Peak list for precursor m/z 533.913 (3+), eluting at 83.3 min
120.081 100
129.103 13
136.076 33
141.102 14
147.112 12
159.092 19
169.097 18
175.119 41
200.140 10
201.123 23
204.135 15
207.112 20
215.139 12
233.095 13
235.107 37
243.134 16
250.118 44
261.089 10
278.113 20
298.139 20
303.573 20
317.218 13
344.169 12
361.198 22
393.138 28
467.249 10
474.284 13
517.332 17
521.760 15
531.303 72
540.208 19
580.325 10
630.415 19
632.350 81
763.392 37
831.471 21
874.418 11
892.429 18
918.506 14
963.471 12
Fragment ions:
y1: 175.119
y2: 361.198
y3: 474.284
y4: 531.303
y5: 632.350
y6: 763.392
y7: 892.429
y8: 963.471
b2: 278.113
b3: 393.138
b4: 540.208
y2-17: 344.169
y7-18: 874.418
y9-18^2: 521.760
b2-17: 261.089
a2: 250.118
internal PA-28: 141.102
internal PA: 169.097
internal MT: 233.095
internal PAE: 298.139
imm(F): 120.081
imm(Y): 136.076
imm(W): 159.092
Top candidate: NYDFPAEMTGLWR - 0.99
PTMs: none
Chemical formula: C73H102N18O21S
Calculated mass: 1598.7188 Da
Matched intensity: 70%
Bonds covered: 11 of 12
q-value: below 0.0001
From protein: Chloride intracellular channel protein 5 (CLIC5, P35526)
Position in protein: 390-402
Protein's organism: Bos taurus
Order taken from the database: N1-Y2

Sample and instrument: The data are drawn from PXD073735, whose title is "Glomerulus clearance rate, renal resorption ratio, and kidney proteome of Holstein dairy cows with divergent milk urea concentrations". The sample was obtained from Bos taurus. Recorded for this sample: strain: German Holstein; material: kidney cortex and medulla; medium: total mixed ration, 15% crude protein. The protease here was trypsin. Spectra were acquired on Q Exactive HF.